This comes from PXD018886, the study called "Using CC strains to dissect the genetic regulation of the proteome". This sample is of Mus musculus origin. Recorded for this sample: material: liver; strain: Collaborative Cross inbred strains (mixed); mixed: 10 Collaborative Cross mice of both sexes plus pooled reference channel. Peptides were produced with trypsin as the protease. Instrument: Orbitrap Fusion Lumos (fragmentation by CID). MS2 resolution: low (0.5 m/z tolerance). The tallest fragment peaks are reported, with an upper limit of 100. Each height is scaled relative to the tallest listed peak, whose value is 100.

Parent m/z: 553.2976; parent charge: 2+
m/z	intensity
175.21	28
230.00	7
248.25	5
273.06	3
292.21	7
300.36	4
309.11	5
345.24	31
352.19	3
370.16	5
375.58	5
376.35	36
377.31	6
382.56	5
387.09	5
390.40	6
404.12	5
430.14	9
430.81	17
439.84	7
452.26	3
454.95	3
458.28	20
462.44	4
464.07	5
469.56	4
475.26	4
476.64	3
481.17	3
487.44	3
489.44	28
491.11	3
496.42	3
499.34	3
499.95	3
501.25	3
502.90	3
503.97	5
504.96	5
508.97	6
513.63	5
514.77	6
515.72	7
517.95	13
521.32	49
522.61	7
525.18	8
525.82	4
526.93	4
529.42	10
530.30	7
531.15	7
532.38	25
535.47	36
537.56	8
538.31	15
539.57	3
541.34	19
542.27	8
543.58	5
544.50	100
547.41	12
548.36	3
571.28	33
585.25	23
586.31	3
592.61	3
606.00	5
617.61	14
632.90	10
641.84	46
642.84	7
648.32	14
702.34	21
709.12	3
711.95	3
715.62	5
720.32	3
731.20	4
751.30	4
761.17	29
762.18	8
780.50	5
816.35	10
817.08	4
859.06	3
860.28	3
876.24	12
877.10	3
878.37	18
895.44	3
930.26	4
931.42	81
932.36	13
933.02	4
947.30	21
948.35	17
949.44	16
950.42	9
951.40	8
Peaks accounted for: 544.50 precursor-H2O²⁺; 931.42 b6; 535.47 y4; 571.28 b3; 345.24 b1; 761.17 y6; 175.21 y1; 702.34 b4; 458.28 b2; 648.32 y5; 932.36 b6 iso1; 816.35 b5; 430.14 a2; 762.18 y6 iso1; 404.12 y3
Best match: (tmt)-DLLMNDR
Confidence in the match: 99%
Mods: a TMT 6/10/11-plex tag on the N-terminus
Chemical formula: C43[13C]4H81N12[15N]O15S
Backbone bonds with an ion: 6 of 6
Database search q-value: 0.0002
Measured neutral mass: 1104.581 Da